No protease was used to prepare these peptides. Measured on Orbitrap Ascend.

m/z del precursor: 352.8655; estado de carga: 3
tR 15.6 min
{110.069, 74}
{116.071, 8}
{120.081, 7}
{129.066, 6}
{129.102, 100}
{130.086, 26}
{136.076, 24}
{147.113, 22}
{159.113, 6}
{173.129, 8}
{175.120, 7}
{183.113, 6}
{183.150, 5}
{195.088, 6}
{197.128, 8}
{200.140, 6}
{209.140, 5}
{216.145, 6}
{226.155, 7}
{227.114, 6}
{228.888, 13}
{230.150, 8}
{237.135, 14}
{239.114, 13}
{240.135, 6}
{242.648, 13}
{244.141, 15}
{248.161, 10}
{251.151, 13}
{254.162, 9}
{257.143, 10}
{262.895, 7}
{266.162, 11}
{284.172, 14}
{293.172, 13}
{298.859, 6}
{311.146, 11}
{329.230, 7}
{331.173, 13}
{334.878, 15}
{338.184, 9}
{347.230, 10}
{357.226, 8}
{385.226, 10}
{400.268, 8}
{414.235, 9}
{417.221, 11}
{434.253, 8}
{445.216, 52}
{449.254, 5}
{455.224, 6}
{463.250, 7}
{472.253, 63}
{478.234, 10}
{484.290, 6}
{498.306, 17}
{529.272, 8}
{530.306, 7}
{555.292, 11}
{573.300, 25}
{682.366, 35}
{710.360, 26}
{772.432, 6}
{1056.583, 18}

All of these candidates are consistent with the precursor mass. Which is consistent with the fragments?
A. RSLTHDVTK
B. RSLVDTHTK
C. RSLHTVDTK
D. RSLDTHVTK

RSLDTHVTK, listed as D. The matched b and y ions number 6 for A, 5 for B, 4 for C and 11 for D.

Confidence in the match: very high
Annotation:
129.102: y_1-18
472.253: b_4
682.366: a_6
130.086: y_1-17
710.360: b_6
573.300: b_5
147.113: y_1
1056.583: precursor
244.141: b_2
242.648: y_4^2
293.172: y_5^2
555.292: b_5-18
248.161: y_2
347.230: y_3
338.184: THV internal
230.150: y_2-18
116.071: y_2-17^2
357.226: b_3
329.230: a_3
227.114: b_2-17
216.145: a_2
484.290: y_4
455.224: b_4-17
Looks chimeric with: RSSNLTIHK, 3+, precursor 352.54. Ions: y_2 284.172, b_3 331.173, b_4 445.216, y_4 498.306, b_7 772.432